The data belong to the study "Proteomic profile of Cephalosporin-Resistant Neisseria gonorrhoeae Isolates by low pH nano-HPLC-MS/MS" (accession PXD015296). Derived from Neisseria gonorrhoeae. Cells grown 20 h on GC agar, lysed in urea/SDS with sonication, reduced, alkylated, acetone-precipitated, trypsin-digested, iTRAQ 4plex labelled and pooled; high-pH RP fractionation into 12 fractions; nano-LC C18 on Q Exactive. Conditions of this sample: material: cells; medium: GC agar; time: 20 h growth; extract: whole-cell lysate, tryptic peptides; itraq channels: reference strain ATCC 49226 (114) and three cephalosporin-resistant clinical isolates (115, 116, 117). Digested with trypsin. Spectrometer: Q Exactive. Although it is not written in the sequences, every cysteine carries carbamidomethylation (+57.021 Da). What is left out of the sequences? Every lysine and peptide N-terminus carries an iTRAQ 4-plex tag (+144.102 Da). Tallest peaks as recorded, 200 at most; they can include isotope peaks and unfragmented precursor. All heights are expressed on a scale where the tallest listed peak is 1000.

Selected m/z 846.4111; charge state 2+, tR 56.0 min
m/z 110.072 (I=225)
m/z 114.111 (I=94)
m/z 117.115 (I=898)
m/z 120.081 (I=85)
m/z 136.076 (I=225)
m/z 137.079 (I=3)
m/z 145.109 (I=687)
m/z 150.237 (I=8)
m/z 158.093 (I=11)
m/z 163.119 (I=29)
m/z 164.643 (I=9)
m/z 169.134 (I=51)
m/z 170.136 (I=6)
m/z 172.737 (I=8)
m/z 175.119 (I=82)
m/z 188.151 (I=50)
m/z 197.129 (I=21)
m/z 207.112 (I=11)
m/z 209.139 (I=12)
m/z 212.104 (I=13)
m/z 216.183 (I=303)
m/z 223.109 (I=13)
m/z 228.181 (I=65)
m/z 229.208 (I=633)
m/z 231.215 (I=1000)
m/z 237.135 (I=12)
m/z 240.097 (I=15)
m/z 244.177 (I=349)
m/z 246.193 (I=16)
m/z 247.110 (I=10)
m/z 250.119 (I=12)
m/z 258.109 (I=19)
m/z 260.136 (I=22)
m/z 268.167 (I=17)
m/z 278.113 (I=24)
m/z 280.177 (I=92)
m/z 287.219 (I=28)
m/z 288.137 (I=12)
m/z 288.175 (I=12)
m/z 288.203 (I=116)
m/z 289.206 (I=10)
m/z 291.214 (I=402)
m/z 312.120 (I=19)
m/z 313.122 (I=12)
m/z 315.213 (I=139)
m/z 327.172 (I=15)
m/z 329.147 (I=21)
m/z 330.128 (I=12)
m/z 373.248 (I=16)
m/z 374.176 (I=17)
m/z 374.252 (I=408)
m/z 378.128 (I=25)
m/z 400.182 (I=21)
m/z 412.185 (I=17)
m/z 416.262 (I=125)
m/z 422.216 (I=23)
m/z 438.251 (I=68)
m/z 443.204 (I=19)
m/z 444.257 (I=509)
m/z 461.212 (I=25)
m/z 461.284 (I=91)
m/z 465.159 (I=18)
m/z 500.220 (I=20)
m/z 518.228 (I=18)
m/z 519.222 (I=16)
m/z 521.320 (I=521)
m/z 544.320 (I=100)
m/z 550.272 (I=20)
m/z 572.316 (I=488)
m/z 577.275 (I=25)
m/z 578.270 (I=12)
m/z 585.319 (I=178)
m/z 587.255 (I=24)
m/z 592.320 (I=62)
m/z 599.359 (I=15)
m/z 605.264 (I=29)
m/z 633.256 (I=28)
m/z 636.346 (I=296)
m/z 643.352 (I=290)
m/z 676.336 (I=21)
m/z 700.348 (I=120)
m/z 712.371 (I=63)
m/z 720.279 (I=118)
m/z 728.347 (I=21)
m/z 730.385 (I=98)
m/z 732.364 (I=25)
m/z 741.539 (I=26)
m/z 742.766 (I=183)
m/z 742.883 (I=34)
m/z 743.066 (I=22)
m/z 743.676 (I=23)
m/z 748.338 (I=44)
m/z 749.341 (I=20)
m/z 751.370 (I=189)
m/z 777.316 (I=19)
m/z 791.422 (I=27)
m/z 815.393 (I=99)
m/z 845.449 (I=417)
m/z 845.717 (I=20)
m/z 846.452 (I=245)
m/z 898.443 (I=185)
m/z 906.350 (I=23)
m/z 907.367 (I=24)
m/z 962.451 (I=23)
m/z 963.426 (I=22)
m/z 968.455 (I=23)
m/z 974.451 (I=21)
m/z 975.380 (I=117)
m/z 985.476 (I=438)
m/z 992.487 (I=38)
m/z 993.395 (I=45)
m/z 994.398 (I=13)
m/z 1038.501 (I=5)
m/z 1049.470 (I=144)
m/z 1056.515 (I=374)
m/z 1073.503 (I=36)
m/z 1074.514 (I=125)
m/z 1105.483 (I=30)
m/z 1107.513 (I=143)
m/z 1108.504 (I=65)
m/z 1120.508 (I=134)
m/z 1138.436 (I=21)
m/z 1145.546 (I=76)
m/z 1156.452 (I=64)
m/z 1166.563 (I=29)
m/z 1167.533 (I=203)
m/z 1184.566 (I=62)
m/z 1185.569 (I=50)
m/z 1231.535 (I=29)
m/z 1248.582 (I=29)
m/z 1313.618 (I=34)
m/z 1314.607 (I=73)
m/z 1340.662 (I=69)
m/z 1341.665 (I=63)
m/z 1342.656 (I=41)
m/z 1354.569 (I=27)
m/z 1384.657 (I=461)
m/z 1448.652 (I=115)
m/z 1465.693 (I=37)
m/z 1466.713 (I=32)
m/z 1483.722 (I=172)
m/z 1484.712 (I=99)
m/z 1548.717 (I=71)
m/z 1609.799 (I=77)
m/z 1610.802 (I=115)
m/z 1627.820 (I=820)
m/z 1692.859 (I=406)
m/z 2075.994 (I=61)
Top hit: VAEQASFDDFM(ox)K
ID confidence: high, 99%
Also possible: none in contention
Modified residues: oxidation on M11
Monoisotopic mass: 1690.8116 Da
Error: -2.3 ppm
Backbone bonds with an ion: 10 of 11
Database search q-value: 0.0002
Organism: Neisseria gonorrhoeae
Measured neutral mass: 1690.808 Da
Residues whose order the peaks leave open: F7-D8
Matched peaks:
ion	m/z
reporter ion	114.111
reporter ion	117.115
Imm-F	120.081
intact tag	145.109
a1	216.183
b1	244.177
a2	287.219
y1	291.214
b2	315.213
internal-AEQ	329.147
y2-CH4SO	374.252
internal-FDD	378.128
internal-AEQA	400.182
a3	416.262
y2	438.251
b3	444.257
internal-SFDD	465.159
y3-CH4SO	521.320
a4	544.320
b4	572.316
y3	585.319
y4-CH4SO	636.346
b5	643.352
y4	700.348
b6-H2O	712.371
b6	730.385
y5-CH4SO	751.370
y6-CH4SO	898.443
y6	962.451
y7-CH4SO	985.476
b8	992.487
y7	1049.470
y8-CH4SO	1056.515
b9	1107.513
y8	1120.508
y9-CH4SO	1184.566
y9-CH4SO isotope	1185.569
y9-NH3	1231.535
y9	1248.582
y10-CH4SO	1313.618
y11-CH4SO	1384.657
y11	1448.652